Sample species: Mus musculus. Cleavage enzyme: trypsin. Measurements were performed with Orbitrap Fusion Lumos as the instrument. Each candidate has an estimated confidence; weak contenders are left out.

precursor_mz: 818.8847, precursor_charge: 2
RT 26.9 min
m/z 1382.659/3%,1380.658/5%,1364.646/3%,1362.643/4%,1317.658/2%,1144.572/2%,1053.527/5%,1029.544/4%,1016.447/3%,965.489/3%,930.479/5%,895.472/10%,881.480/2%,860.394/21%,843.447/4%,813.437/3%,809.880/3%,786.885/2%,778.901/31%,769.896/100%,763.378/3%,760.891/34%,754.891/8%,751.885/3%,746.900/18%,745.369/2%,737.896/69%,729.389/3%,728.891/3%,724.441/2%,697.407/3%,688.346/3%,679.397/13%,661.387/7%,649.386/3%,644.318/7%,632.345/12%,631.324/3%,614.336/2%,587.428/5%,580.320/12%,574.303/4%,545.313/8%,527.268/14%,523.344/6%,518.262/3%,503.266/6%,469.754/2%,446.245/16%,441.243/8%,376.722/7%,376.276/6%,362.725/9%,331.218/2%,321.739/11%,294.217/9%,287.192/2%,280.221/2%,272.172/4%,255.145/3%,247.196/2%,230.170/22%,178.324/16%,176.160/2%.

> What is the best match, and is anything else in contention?
(+229.16)-TDVSPPS(+79.97)PQM(+15.99)PR
Reliability: 98%

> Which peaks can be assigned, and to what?
whole tag = 230.170, y2-NH3 = 255.145, y2 = 272.172, b1 = 331.218, b2 = 446.245, b3 = 545.313, y5-CH4SO = 580.320, b4-H2O = 614.336, b4 = 632.345, y5 = 644.318, parent-H3PO4²⁺ = 769.896, parent-CH4SO²⁺ = 786.885, parent-H2O²⁺ = 809.880, b7-H3PO4 = 895.472